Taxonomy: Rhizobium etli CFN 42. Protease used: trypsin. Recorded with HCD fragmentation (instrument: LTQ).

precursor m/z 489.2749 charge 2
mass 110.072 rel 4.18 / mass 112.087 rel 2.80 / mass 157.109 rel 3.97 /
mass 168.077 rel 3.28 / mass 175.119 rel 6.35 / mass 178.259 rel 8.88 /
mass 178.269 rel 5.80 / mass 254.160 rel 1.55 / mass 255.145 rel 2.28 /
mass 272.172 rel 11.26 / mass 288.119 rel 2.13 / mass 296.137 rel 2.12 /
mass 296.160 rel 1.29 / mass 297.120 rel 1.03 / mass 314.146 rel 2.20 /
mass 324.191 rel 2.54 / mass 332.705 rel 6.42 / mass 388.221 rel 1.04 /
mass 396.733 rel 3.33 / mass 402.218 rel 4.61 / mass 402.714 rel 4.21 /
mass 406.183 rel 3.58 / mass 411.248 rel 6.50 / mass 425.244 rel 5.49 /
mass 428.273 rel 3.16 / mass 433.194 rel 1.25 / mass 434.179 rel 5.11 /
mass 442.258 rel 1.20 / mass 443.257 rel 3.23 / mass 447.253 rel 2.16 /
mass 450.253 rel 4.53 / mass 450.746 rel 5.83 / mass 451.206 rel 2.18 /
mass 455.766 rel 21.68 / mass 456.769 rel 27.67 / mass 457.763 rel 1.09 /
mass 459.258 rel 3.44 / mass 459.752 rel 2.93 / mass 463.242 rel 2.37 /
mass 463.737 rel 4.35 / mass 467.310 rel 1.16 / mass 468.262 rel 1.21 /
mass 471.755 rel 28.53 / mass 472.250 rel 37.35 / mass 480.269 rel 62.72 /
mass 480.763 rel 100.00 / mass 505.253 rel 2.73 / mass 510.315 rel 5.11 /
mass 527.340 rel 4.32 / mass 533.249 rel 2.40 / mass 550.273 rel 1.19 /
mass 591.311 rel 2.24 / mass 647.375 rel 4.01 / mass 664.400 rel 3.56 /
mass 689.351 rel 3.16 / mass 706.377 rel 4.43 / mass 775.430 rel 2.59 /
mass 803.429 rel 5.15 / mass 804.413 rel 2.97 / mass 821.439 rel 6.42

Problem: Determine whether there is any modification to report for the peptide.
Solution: The answer is no.

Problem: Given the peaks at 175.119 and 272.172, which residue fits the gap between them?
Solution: For a gap of 97.053, the match is proline (P), with residue mass 97.053.

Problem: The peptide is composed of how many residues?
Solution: A total of 8 residues.

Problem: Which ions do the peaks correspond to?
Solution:
imm(H)	110.072
imm(R-NH3)	112.087
y1-H2O	157.109
b2-H2O	168.077
y1	175.119
y2-H2O	254.160
y2-NH3	255.145
y2	272.172
b3-H2O	296.137
b3-NH3	297.120
b3	314.146
y5-NH3²⁺	324.191
y5²⁺	332.705
y6-NH3²⁺	388.221
y6²⁺	396.733
b7²⁺	402.218
y3-NH3	411.248
y7²⁺	425.244
y3	428.273
b4-H2O	433.194
b4-NH3	434.179
b4	451.206
precursor-H2O²⁺	480.269
precursor-NH3²⁺	480.763
y4-NH3	510.315
y4	527.340
b5-NH3	533.249
b5	550.273
y5-NH3	647.375
y5	664.400
b6-NH3	689.351
b6	706.377
y6-NH3	775.430
b7	803.429

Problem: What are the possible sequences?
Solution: QGQHVRPR, probability 0.99